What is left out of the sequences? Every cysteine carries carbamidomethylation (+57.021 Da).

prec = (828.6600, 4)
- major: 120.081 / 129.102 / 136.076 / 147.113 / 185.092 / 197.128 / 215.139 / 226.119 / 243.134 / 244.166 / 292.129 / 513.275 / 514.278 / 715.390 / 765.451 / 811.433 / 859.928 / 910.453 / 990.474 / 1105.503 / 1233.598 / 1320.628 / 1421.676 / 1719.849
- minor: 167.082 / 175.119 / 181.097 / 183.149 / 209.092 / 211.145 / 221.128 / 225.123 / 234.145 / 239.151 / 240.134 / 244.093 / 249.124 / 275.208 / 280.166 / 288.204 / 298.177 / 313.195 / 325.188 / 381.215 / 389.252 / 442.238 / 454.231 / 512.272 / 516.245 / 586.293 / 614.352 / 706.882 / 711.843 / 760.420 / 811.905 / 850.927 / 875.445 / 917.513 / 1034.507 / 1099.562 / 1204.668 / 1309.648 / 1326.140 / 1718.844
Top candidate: EIYQKPLNEETFTPSITSKN(+0.98)DDLEENKK, firm
Monoisotopic mass: 3310.6093 Da
Mass error: +0.5 ppm
Explained intensity: 66%
Ion assignments: 147.113 y1, 275.208 y2, 389.252 y3, 760.420 y6, 875.445 y7, 990.474 y8, 1105.503 y9, 1233.598 y10, 1320.628 y11, 1421.676 y12, 1718.844 y15, 859.928 y15^2+, 910.453 y16^2+, 1034.507 y18^2+, 243.134 b2, 129.102 y1-H2O, 850.927 y15-H2O^2+, 225.123 b2-H2O, 516.245 b4-H2O, 215.139 a2, 167.082 internal PS-H2O, 183.149 internal PL-CO, 185.092 internal PS, 211.145 internal PL, 221.128 internal TF-CO, 244.093 internal NE, 249.124 internal TF, 280.166 internal PSI-H2O, 292.129 internal YQ, 298.177 internal PSI, 325.188 internal PLN, 454.231 internal PLNE, 614.352 internal PSITSK, 120.081 imm. F, 136.076 imm. Y, 1719.849 y15 isotope

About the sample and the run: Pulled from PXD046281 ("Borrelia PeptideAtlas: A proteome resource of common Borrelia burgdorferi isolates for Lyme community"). Species of origin: Borreliella burgdorferi. Sample conditions: run type: fraction series; strain: B31-5A4; extract: total proteome, high pH reversed-phase fractionation; fraction: fraction 10.